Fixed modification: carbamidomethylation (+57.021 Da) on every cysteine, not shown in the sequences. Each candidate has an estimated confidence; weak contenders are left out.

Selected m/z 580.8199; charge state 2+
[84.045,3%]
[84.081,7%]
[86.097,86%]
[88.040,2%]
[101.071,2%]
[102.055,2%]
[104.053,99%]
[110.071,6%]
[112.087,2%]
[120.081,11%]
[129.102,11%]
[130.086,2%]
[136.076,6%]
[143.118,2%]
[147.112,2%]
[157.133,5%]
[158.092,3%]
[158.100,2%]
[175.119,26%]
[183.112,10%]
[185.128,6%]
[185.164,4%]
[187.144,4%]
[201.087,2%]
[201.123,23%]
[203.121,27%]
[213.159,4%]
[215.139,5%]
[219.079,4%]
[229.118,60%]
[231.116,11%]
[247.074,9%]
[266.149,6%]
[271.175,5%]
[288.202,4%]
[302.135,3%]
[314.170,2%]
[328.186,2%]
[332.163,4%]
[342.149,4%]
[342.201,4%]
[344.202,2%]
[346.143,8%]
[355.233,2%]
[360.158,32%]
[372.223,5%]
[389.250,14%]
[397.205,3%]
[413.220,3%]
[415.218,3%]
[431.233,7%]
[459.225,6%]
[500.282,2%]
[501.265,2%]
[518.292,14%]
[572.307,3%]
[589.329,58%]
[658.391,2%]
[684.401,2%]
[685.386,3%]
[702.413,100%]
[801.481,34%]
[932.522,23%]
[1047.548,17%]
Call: LDMVIAETLR, 0.99
PTMs: none | Calculated mass: 1159.6271 Da | Precursor mass error: -1.6 ppm | Matched intensity: 90% | Species: Homo sapiens | Observed mass: 1159.625 Da | Residues whose order the peaks leave open: none
Peaks accounted for:
[84.045,3%] imm(E-18)
[84.081,7%] unassigned
[86.097,86%] imm(L/I)
[88.040,2%] imm(D)
[101.071,2%] unassigned
[102.055,2%] imm(E)
[104.053,99%] imm(M)
[110.071,6%] unassigned
[112.087,2%] imm(R-17)
[120.081,11%] unassigned
[129.102,11%] unassigned
[130.086,2%] unassigned
[136.076,6%] unassigned
[143.118,2%] unassigned
[147.112,2%] unassigned
[157.133,5%] int. IA-28
[158.092,3%] y1-17
[158.100,2%] unassigned
[175.119,26%] y1
[183.112,10%] unassigned
[185.128,6%] int. IA
[185.164,4%] int. VI-28
[187.144,4%] int. TL-28
[201.087,2%] int. AE
[201.123,23%] a2
[203.121,27%] int. MV-28
[213.159,4%] int. VI
[215.139,5%] int. TL
[219.079,4%] int. DM-28
[229.118,60%] b2
[231.116,11%] int. MV
[247.074,9%] int. DM
[266.149,6%] unassigned
[271.175,5%] y2-17
[288.202,4%] y2
[302.135,3%] int. AET
[314.170,2%] int. IAE
[328.186,2%] unassigned
[332.163,4%] a3
[342.149,4%] b3-18
[342.201,4%] unassigned
[344.202,2%] int. MVI
[346.143,8%] int. DMV
[355.233,2%] unassigned
[360.158,32%] b3
[372.223,5%] y3-17
[389.250,14%] y3
[397.205,3%] unassigned
[413.220,3%] unassigned
[415.218,3%] int. IAET
[431.233,7%] a4
[459.225,6%] b4
[500.282,2%] y4-18
[501.265,2%] y4-17
[518.292,14%] y4
[572.307,3%] b5
[589.329,58%] y5
[658.391,2%] unassigned
[684.401,2%] y6-18
[685.386,3%] y6-17
[702.413,100%] y6
[801.481,34%] y7
[932.522,23%] y8
[1047.548,17%] y9

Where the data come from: Sample species: Homo sapiens. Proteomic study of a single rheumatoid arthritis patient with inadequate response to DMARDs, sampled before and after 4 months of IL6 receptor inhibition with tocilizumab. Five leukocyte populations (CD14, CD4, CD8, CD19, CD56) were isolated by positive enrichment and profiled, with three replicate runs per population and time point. Conditions of this sample: clinical group: rheumatoid arthritis; material: CD8+ T cells; method: LC-MS/MS Q Exactive. The technique used to fragment the peptides was HCD.